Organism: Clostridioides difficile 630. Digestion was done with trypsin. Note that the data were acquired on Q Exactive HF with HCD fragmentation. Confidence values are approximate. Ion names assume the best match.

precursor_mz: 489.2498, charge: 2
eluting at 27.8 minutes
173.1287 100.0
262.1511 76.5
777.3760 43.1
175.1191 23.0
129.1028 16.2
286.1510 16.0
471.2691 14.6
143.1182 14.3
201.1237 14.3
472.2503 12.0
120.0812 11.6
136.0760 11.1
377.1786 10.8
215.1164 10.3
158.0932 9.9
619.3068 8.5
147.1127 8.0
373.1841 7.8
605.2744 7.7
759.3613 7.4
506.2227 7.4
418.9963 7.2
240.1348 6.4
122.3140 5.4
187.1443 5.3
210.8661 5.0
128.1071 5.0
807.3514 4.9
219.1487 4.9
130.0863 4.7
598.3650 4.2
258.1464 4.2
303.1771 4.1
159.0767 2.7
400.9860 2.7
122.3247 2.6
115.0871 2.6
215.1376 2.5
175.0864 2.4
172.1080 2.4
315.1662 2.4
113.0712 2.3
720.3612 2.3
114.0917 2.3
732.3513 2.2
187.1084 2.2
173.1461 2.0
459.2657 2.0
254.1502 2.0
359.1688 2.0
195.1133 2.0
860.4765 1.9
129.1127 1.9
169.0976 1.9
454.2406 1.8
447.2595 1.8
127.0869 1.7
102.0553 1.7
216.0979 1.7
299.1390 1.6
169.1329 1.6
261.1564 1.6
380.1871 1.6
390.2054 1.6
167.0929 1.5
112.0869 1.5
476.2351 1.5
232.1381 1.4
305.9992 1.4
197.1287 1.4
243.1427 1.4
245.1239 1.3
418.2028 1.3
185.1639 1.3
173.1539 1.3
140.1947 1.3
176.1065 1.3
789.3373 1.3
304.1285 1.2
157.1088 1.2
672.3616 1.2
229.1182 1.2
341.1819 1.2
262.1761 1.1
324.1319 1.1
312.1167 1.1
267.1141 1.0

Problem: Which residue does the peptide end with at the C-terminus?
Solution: Arginine (R)

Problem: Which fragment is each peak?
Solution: y1 175.12 | y2 262.15 | y3 377.18 | y4 506.22 | y5 619.31 | y6 720.36 | y7 777.38 | b2 201.12 | b3 258.15 | y1-H2O 157.11 | y1-NH3 158.09 | y2-NH3 245.12 | y3-H2O 359.17 | y7-H2O 759.36 | y7-H2O 2+ 380.19 | b3-H2O 240.13 | b4-H2O 341.18 | a2 173.13 | int GT 159.08 | int TL-CO 187.14 | int TL-H2O 197.13 | int TL 215.14 | imm E 102.06 | imm R-NH3 112.09 | imm R 129.11

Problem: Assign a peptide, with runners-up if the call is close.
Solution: SIGTLEN(deam)SR - 99%

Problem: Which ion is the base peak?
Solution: The peak at m/z 173.1287 is assigned to a2, which represents the first 2 residues (SI), charge 1+, minus CO.

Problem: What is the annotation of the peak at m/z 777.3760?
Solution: For m/z 777.3760, the assignment is y7: the last 7 residues (GTLENSR), charge 1+.